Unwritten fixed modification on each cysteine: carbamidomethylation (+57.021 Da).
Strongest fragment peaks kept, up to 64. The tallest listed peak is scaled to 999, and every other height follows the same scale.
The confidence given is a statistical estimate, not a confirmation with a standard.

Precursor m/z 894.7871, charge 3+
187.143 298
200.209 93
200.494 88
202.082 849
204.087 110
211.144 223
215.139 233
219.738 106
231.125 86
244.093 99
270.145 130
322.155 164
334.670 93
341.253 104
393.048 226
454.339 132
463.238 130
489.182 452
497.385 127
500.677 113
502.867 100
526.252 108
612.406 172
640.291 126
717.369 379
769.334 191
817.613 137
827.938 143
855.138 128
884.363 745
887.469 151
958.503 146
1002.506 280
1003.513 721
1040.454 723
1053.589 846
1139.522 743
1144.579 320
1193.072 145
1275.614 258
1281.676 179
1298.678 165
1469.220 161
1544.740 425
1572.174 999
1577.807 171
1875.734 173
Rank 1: KVIISAPSADAPM(ox)FVVGVN(deam)ENSYEK
Conf.: 0.75
Next best: KVIISAPSADAP(ox)MFVVGVN(deam)ENSYEK (prob. 0.15)
Neutral mass: 2681.339 Da
Identified fragments for the leading candidate:
526.252 → y4
640.291 → y5
769.334 → y6
884.363 → y7
1040.454 → y9
1139.522 → y10
341.253 → b3
454.339 → b4
612.406 → b6
1053.589 → b11
211.144 → b2-NH3

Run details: Organism: Schistosoma mansoni. Conditions of this sample: material: esophageal fragment; time: adult, 45 days after mouse infection. Digested with trypsin.